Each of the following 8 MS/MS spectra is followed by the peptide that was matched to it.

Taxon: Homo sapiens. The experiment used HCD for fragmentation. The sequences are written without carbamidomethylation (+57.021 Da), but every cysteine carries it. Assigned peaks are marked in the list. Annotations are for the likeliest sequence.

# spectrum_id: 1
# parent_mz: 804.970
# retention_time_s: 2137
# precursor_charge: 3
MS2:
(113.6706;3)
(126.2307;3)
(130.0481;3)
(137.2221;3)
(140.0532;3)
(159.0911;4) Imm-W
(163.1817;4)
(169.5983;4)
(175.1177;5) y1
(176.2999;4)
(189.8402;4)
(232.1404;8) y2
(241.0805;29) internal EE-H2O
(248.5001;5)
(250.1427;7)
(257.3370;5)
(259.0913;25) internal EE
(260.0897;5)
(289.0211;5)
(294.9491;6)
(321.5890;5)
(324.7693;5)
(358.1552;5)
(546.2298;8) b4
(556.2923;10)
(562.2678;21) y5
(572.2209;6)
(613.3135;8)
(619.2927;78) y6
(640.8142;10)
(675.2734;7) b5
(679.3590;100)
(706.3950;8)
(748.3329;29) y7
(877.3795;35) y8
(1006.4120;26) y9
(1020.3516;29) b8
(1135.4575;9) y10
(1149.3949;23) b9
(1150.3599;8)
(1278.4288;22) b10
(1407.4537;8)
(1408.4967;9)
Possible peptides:
1) [Acetyl]-MTRDEDDDEEEEEEGGSWGR: 0.99

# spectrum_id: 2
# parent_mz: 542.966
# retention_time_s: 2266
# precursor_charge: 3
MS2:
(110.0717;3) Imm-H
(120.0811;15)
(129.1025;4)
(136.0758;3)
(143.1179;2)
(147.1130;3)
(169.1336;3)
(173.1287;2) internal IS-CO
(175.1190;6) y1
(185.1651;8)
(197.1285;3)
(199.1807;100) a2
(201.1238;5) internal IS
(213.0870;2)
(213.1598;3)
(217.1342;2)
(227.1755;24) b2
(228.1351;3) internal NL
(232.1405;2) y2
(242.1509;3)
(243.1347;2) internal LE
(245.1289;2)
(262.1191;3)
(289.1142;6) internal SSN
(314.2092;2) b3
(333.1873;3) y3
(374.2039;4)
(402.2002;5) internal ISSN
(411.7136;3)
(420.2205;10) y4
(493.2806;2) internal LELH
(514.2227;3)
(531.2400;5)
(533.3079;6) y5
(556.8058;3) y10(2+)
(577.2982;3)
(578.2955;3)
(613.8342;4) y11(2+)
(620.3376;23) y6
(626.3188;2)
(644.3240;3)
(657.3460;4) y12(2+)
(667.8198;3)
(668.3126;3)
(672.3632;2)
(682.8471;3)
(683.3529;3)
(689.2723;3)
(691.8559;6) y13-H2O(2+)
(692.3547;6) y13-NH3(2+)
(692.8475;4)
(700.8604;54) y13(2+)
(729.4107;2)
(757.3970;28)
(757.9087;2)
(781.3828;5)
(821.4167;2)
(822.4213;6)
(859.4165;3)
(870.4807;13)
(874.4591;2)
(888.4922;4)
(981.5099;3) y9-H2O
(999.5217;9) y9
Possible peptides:
1) LISSNLELHSLSTGR: 0.99

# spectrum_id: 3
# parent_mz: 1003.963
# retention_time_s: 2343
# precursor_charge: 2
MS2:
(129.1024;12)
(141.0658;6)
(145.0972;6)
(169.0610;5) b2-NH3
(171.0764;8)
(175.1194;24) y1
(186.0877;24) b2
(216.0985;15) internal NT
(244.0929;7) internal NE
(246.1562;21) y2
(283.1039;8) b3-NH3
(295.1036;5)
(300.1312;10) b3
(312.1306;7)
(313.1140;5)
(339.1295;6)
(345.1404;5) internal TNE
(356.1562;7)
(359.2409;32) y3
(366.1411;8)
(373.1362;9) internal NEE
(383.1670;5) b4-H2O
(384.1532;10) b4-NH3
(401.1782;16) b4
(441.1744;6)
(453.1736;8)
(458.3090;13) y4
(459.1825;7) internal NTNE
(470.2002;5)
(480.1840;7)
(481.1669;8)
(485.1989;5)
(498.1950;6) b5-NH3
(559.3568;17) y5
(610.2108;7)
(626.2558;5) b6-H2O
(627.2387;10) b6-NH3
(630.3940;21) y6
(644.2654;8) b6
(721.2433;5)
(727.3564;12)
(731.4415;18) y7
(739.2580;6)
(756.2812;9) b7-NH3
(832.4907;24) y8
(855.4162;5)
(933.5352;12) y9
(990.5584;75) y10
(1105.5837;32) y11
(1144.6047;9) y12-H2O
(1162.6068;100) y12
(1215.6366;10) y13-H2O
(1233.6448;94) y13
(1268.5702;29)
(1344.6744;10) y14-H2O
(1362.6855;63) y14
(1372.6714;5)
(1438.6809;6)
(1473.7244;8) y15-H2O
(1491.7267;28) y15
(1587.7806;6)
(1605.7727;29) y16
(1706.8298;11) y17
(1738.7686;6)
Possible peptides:
1) ANNTNEEAGDGTTTATVLAR via the M+1 peak: 0.90

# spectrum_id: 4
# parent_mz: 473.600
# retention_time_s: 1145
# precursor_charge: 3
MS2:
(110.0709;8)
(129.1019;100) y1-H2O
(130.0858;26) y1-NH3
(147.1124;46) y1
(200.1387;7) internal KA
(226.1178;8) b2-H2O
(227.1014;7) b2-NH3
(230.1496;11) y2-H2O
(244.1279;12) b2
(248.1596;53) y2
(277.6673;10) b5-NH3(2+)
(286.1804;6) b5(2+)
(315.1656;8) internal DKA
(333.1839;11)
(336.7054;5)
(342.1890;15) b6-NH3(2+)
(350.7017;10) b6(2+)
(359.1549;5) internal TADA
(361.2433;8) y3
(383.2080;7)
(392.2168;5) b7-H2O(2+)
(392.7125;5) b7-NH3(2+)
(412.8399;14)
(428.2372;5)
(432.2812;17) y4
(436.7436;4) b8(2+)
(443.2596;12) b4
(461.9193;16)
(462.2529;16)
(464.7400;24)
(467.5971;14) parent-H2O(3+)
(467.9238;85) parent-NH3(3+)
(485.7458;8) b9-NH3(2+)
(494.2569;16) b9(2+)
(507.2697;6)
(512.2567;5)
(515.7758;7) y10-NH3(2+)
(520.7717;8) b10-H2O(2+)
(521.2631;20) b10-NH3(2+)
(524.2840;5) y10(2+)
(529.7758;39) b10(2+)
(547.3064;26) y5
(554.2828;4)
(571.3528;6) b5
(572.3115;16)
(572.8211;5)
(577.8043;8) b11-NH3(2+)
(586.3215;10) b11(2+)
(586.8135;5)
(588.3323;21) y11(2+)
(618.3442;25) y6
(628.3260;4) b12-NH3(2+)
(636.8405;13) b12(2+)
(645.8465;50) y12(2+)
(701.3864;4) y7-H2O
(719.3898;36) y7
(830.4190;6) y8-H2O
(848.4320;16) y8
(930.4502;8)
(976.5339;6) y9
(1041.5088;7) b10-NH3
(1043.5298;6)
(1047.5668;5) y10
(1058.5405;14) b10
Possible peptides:
1) KDKAKETADAITK: 0.99

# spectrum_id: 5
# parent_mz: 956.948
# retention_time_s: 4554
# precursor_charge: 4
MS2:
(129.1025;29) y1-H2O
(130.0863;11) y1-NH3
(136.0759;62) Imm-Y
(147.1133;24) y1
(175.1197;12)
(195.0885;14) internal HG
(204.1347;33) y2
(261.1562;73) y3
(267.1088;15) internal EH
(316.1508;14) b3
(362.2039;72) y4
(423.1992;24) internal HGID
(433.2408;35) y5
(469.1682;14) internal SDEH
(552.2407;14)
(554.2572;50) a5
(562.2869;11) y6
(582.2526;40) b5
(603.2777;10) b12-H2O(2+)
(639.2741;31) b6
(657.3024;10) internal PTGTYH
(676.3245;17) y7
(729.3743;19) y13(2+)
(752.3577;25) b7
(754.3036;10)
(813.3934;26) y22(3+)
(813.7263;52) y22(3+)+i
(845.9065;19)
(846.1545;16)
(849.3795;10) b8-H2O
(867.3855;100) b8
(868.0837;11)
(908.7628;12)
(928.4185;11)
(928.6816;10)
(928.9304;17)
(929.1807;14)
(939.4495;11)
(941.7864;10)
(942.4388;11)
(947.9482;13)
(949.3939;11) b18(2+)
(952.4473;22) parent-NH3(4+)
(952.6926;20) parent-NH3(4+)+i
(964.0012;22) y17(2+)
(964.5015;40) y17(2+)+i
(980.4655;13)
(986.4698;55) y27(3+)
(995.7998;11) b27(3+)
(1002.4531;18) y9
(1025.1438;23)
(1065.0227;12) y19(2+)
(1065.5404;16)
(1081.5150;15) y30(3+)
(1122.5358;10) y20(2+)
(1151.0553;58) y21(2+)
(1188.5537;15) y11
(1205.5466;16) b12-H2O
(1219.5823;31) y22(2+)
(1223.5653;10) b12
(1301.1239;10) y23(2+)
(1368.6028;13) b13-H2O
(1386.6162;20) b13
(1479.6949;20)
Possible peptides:
1) ISDEHGIDPTGTYHGDSDLQLDRISVYYNEATGGK via the M+1 peak: 0.90

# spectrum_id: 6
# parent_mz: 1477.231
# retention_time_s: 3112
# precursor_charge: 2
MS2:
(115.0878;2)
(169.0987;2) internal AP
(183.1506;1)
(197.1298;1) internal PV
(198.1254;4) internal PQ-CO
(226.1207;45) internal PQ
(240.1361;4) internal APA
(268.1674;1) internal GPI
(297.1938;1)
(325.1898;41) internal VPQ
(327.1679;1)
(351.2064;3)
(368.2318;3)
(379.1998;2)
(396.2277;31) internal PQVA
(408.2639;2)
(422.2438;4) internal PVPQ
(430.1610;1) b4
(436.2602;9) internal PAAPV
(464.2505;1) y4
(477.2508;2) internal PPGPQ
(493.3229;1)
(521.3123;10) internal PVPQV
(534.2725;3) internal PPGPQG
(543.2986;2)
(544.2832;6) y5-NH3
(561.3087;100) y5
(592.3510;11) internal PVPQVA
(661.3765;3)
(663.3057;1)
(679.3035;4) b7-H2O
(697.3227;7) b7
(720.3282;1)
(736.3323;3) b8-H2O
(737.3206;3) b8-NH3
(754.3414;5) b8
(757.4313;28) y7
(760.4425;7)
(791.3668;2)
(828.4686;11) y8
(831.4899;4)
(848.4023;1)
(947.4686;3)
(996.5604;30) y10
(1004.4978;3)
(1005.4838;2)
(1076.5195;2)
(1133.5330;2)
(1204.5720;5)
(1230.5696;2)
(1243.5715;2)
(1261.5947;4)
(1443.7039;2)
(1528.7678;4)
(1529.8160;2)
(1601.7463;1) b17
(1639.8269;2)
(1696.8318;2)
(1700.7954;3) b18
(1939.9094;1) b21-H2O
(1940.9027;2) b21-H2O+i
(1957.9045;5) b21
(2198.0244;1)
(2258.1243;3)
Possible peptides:
1) DGQEGPIGPPGPQGEQGVEGAPAAPVPQVAF: 0.90

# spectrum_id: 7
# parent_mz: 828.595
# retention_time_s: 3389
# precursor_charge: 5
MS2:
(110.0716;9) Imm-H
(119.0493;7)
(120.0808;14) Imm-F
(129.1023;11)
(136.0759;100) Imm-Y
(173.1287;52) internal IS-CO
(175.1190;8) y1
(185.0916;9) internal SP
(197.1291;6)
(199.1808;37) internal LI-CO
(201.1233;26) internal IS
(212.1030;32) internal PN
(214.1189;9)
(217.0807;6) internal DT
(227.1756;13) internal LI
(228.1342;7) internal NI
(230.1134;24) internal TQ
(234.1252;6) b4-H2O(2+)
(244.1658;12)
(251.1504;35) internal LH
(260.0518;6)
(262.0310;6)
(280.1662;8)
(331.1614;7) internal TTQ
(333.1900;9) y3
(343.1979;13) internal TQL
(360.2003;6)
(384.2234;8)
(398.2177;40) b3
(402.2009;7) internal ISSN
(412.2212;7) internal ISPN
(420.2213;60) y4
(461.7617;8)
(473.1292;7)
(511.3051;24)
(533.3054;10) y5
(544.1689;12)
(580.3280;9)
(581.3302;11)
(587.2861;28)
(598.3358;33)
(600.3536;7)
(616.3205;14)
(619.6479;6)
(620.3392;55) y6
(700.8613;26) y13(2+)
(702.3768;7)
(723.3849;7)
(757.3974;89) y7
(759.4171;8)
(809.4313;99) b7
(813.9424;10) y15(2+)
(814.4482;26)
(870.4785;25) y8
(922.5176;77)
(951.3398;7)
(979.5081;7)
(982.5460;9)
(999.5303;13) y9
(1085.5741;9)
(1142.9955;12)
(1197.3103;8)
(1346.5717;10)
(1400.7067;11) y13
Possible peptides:
1) HFISPNIYCCGAGTAADTDMTTQLISSNLELHSLSTGR: 0.90

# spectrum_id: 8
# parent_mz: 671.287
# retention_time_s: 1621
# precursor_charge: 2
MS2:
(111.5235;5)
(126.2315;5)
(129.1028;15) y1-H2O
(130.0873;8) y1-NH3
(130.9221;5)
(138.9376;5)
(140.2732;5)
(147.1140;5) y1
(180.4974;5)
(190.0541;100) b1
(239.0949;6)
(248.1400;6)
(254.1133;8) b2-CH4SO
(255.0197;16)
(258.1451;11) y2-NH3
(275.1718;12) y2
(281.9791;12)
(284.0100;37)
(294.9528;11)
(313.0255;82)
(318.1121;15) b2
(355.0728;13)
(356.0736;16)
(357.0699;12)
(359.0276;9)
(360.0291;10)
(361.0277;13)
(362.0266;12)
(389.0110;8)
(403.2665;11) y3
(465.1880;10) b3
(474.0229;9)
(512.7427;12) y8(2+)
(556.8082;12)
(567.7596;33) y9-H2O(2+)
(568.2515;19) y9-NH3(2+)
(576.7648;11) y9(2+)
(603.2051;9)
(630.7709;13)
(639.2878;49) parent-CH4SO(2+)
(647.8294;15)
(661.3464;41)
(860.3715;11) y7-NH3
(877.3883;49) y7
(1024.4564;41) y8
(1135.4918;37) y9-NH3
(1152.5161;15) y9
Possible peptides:
1) [Acetyl]-M[Oxidation]QFDDDEKQK: 0.99